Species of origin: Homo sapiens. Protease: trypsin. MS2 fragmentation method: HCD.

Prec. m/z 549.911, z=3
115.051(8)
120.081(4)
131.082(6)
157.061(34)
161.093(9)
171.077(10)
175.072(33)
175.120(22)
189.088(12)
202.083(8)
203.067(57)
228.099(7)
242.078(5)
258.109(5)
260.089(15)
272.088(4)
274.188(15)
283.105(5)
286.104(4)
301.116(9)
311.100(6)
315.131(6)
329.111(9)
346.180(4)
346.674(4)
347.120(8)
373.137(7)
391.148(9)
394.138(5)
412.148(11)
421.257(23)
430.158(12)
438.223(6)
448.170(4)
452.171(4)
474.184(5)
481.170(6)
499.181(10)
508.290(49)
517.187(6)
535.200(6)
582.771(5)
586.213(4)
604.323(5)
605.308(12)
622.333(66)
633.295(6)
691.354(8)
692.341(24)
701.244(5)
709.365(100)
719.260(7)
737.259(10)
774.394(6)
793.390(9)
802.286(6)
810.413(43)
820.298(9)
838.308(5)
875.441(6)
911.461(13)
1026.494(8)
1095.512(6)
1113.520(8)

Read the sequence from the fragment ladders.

For precursor m/z 549.911 and charge 3+: neutral mass 1646.711 Da.

Stepping through the y ions from the C-terminus, beginning from water plus a proton (19.018):
y1 175.120: +156.102 = R
y2 274.188: +99.068 = V
y3 421.257: +147.069 = F
y4 508.290: +87.033 = S
y5 622.333: +114.043 = N
y6 709.365: +87.032 = S
y7 810.413: +101.048 = T
y8 911.461: +101.048 = T
y9 1026.494: +115.033 = D
y10 1113.520: +87.026 = S
What is left from the last y ion to MH+: 534.20 = an unread stretch

b ladder, starting at 1.007 for a proton, read from the N-terminus:
b2 203.067: +202.060 = a mass that would fit A + M, or D + S
b3 260.089: +57.022 = G
b4 347.120: +87.031 = S
b5 448.170: +101.050 = T
b6 535.200: +87.030 = S
b8 737.259: +202.059 = a mass that would fit A + M, or D + S
b9 838.308: +101.049 = T

That gives (202.060 Da)GSTSSDTTSNSFVR; these steps do not settle the rest.

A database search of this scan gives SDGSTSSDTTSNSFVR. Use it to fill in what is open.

SD weighs 202.059, for the gap of 202.060.
The whole peptide comes to 1646.702 Da, against 1646.711 measured.

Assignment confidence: 0.99
Assignments: 120.081 (imm(F)), 161.093 (int. ST-CO), 171.077 (int. ST-H2O), 175.072 (a2), 175.120 (y1), 189.088 (int. ST), 202.083 (int. SN), 203.067 (b2), 242.078 (b3-H2O), 260.089 (b3), 274.188 (y2), 329.111 (b4-H2O), 346.180 (y6-H2O^2), 346.674 (y6-NH3^2), 347.120 (b4), 391.148 (int. TSSD), 421.257 (y3), 430.158 (b5-H2O), 448.170 (b5), 508.290 (y4), 517.187 (b6-H2O), 535.200 (b6), 604.323 (y5-H2O), 605.308 (y5-NH3), 622.333 (y5), 691.354 (y6-H2O), 692.341 (y6-NH3), 709.365 (y6), 737.259 (b8), 793.390 (y7-NH3), 810.413 (y7), 820.298 (b9-H2O), 838.308 (b9), 911.461 (y8), 1026.494 (y9), 1095.512 (y10-H2O), 1113.520 (y10)